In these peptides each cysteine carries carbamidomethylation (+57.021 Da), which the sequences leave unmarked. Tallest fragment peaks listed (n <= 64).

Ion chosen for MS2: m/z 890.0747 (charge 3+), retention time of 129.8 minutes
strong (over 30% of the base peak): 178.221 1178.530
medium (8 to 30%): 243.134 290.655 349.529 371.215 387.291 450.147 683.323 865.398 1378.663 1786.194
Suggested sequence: LEETLDFGEVEVEPSEVEDFEAR (60%)
Precursor neutral mass: 2667.202 Da
What each peak is:
b2: 243.134
b6-H2O: 683.323
y7: 865.398
y10: 1178.530

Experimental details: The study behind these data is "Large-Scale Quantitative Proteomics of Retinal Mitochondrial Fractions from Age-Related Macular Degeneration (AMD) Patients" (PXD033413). The material is from Homo sapiens. Sample details: material: retinal pigment epithelium, organelle-enriched fraction; clinical group: no AMD (Minnesota Grading System stage 1). The digest was prepared with trypsin. Instrument for these spectra: Orbitrap Fusion Lumos.